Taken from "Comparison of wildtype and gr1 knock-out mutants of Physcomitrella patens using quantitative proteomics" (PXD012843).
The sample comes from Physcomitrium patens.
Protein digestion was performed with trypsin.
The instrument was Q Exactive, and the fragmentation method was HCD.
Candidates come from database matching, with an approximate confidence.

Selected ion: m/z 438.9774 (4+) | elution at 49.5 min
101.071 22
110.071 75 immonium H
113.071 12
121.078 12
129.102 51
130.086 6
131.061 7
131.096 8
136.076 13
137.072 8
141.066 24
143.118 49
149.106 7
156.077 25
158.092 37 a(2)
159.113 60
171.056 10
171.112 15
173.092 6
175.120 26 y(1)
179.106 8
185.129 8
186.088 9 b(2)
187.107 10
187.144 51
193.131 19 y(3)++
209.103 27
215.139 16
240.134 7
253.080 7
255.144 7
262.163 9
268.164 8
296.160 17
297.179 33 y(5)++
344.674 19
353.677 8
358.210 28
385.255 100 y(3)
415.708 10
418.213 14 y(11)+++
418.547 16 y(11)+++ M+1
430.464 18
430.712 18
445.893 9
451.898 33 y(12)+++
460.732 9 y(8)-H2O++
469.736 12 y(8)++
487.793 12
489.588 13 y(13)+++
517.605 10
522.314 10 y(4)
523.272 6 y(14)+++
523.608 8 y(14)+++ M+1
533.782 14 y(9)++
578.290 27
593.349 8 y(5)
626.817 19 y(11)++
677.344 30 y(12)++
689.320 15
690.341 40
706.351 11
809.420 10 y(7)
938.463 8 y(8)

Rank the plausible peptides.
NATLTGEKETDAHPIR
Probability correct: 0.99

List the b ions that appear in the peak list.
b2.

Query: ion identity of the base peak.
The signal at m/z 385.255 is annotated y(3): the last 3 residues (PIR), charge 1+.

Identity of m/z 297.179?
m/z 297.179 is y(5)++: the last 5 residues (AHPIR), charge 2+.